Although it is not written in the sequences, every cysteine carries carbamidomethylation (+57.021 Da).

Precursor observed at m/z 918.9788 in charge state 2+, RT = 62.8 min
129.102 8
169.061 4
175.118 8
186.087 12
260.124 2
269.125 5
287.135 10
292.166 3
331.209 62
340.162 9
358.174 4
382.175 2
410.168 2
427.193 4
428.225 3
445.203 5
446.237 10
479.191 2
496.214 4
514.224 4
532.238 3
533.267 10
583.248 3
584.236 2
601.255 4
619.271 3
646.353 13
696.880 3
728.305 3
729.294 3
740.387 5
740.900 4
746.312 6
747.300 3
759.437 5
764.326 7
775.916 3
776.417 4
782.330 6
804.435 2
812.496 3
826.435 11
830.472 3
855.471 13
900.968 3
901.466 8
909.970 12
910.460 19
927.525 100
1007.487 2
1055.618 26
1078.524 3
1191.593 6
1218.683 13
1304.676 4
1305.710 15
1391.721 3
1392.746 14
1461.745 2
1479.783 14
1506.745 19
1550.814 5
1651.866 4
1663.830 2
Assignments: 175.118 y1; 331.209 y3; 446.237 y4; 533.267 y5; 646.353 y6; 759.437 y7; 830.472 y8; 927.525 y9; 1055.618 y10; 1218.683 y11; 1305.710 y12; 1392.746 y13; 696.880 y13^2+; 1479.783 y14; 740.387 y14^2+; 1550.814 y15; 775.916 y15^2+; 1651.866 y16; 826.435 y16^2+; 186.087 b2; 287.135 b3; 358.174 b4; 445.203 b5; 532.238 b6; 619.271 b7; 782.330 b8; 1007.487 b10; 1078.524 b11; 1191.593 b12; 1304.676 b13; 1391.721 b14; 1506.745 b15; 428.225 y4-H2O; 169.061 b2-NH3; 269.125 b3-H2O; 340.162 b4-H2O; 427.193 b5-H2O; 514.224 b6-H2O; 601.255 b7-H2O; 764.326 b8-H2O; 909.970 parent-H2O^2+; 910.460 parent-NH3^2+; 260.124 TAS internal; 292.166 YK internal; 776.417 y15^2+ isotope
Proposed sequence: GQTASSSYKPAILSN(deam)GVR - confident
Calculated monoisotopic mass: 1835.9377 Da | Measured neutral mass: 1835.943 Da

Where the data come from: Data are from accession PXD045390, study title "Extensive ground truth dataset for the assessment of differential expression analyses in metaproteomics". Proteins were proteolysed with trypsin. Instrument used: Orbitrap Exploris 480. Fragmentation used: HCD.